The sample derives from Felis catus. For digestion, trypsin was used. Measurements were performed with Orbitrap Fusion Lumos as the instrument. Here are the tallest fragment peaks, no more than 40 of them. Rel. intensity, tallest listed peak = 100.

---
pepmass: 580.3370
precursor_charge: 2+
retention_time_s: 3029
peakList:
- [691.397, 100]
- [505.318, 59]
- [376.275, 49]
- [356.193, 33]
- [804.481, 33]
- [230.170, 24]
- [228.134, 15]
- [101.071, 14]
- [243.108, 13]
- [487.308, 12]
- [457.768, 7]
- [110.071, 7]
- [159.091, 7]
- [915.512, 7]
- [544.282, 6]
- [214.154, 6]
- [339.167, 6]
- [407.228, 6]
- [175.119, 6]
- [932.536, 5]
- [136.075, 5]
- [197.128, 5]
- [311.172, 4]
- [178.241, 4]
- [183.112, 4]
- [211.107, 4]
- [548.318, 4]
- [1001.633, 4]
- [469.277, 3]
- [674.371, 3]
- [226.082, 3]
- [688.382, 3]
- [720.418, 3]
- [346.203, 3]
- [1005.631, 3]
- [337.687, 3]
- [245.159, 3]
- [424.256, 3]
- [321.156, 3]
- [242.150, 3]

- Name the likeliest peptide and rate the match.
  LNQLWEK[TMT6plex] (prob. 99%)

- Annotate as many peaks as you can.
  - 376.275: y1
- 505.318: y2
- 691.397: y3
- 804.481: y4
- 932.536: y5
- 228.134: b2
- 356.193: b3
- 469.277: b4
- 487.308: y2-H2O
- 674.371: y3-NH3
- 915.512: y5-NH3
- 457.768: y5-H2O²⁺
- 211.107: b2-NH3
- 339.167: b3-NH3
- 214.154: int(QL-CO)
- 242.150: int(QL)
- 243.108: int(NQ)
- 101.071: Imm-Q
- 159.091: Imm-W
- 230.170: tag ion

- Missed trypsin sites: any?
  No site was missed.

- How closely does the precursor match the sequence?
  The error is -0.5 ppm, given a calculated m/z of 580.3373.

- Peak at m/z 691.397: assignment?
  For m/z 691.397, the assignment is y3: the last 3 residues (WEK), charge 1+.

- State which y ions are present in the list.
  y1, y2, y3, y4 and y5.